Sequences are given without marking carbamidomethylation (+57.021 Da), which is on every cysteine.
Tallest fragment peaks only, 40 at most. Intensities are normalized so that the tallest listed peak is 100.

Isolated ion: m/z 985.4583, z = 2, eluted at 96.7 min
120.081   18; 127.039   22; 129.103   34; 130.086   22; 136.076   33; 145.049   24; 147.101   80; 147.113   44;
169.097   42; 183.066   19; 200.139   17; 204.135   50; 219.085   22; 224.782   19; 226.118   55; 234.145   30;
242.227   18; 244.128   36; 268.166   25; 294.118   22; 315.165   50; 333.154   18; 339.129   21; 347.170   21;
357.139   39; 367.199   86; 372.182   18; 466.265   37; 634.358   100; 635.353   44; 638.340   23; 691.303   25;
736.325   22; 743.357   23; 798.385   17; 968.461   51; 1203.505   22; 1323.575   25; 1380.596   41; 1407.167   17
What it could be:
* GSVAFGAGGGDGSGAGMPAVYGK (probable, 90%)
Modifications: none
Molecular formula: C84H128N24O29S
Precursor mass error: +1.1 ppm
Explained intensity: 57%
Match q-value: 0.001
From protein: EF-hand domain-containing protein (CHLRE_16g652400v5, A0A2K3CSY2)
Location: 2757-2779
Precursor neutral mass: 1968.902 Da
Marked peaks:
120.081 → imm(F)
129.103 → y1-H2O
130.086 → y1-NH3
136.076 → imm(Y)
147.113 → y1
169.097 → int. PA
204.135 → y2
226.118 → b3-H2O
244.128 → b3
268.166 → int. PAV
315.165 → b4
333.154 → int. FGAG
347.170 → int. AFGA
367.199 → y3
466.265 → y4
634.358 → y6
743.357 → b10-H2O
1323.575 → y15
1380.596 → y16

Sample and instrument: Source organism: Chlamydomonas reinhardtii. Recorded for this sample: strain: 21gr (CC-1690, mt+); genotype: wild type; material: cilia. For digestion, trypsin was used. Instrument = Q Exactive HF; fragmentation = HCD.